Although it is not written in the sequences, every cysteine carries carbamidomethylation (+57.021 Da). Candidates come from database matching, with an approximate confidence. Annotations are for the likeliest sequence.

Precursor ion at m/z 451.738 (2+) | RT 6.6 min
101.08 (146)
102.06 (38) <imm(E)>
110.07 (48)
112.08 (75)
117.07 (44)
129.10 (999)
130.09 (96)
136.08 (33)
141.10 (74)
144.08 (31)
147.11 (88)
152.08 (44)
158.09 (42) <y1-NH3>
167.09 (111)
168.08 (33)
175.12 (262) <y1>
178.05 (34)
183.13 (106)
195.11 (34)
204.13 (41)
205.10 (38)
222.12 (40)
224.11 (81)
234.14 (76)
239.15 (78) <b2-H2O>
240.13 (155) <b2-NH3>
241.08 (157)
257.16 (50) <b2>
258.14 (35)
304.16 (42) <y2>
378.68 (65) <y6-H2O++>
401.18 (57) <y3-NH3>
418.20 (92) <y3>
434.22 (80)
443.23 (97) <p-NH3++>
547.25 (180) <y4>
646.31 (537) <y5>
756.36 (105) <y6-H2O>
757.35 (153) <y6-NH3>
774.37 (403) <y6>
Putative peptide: KQVENER (very high)
Modified residues: none; Monoisotopic mass: 901.4617 Da; Protein: Pinin (PNN, Q9H307); Protein's organism: Homo sapiens

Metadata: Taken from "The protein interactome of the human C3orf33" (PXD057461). Sample organism: Homo sapiens. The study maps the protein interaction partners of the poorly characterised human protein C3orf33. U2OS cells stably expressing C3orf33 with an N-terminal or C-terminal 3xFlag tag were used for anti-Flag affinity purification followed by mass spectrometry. Recorded for this sample: strain: U2OS; material: cells; genotype: stable expression of 3xFlag-tagged C3orf33; treatment: anti-Flag affinity purification; medium: DMEM high glucose with 10% FBS; extract: anti-Flag bead eluate (3xFlag peptide competition). The peptides come from proteins digested with trypsin. The data come from Q Exactive.